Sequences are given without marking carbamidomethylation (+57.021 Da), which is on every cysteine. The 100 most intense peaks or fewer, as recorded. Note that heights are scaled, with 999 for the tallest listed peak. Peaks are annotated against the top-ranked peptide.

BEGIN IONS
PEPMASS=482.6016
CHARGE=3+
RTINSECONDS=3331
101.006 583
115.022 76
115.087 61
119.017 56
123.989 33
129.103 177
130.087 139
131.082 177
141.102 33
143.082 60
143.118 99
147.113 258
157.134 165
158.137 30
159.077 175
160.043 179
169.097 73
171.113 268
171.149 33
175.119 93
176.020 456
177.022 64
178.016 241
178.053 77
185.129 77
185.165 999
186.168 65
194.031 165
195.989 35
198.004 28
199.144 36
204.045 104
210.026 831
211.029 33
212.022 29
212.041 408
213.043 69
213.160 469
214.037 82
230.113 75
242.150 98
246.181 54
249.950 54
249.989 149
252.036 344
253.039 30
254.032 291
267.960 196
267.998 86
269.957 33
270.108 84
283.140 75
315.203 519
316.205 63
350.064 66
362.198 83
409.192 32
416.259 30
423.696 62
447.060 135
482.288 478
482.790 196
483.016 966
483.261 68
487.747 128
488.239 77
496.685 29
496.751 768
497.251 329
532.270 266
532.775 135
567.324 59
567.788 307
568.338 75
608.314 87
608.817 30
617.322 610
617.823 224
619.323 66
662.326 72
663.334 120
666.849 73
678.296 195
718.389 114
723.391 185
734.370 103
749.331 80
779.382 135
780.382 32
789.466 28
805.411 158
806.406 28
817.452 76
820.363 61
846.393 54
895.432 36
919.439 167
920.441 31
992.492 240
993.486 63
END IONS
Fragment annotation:
y1: 147.11
y3: 315.20
y6 2+: 362.20
y8: 895.43
y9: 992.49
y9 2+: 496.75
y10 2+: 532.27
y11 2+: 567.79
y12 2+: 617.32
y13 2+: 666.85
b2: 213.16
y1-H2O: 129.10
y1-NH3: 130.09
y9-H2O 2+: 487.75
y9-NH3 2+: 488.24
y12-H2O 2+: 608.31
a2: 185.17
internal VAA: 242.15
internal PGD: 270.11
internal DHR: 409.19
internal PGDHRD: 678.30
a2 isotope: 186.17
y3 isotope: 316.21
y9 2+ isotope: 497.25
y10 2+ isotope: 532.78
y12-H2O 2+ isotope: 608.82
y12 2+ isotope: 617.82
Sequence: LVVAAPGDHRDPAK
ID confidence: 99%
Precursor mass error: +3.0 ppm
Source protein: Probable non-ribosomal peptide synthetase (PA2402, Q9I179)
Species: Pseudomonas aeruginosa
Residues whose order the peaks leave open: G7-D8, H9-D11, P12-A13

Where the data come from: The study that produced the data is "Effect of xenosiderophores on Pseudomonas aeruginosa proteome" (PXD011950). Sample: Pseudomonas aeruginosa PAO1. For digestion, trypsin was used. Instrument of acquisition: Q Exactive.